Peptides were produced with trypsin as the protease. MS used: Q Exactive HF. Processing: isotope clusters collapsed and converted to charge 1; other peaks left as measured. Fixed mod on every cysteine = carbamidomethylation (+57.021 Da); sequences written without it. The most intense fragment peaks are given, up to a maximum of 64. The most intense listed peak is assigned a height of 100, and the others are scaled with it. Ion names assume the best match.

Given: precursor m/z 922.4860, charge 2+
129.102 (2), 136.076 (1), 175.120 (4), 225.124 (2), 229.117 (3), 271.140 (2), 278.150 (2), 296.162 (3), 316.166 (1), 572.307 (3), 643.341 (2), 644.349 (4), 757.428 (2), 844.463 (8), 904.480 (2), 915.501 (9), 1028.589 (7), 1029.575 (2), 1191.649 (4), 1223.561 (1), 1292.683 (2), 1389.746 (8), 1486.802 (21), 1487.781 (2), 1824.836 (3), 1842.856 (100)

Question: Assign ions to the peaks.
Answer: {"175.120": "y1", "644.349": "y5", "757.428": "y6", "844.463": "y7", "915.501": "y8", "1028.589": "y9", "1191.649": "y10", "1292.683": "y11", "1389.746": "y12", "1486.802": "y13", "225.124": "b2-H2O", "278.150": "PPT-H2O internal", "296.162": "PPT internal", "572.307": "PPTYL internal", "643.341": "PPTYLA internal", "136.076": "immonium Y"}

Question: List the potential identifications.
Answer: (+42.01)-SLDPPTYLASLQNNIR
Estimated confidence: 90%

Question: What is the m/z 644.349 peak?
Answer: m/z 644.349: y5, the last 5 residues (QNNIR), charge 1+.

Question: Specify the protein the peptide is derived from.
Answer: V-type proton ATPase subunit H (BJF96_g2283, A0AA45APH3), residues 2 to 17; the same sequence is also encoded elsewhere (other genes: 1).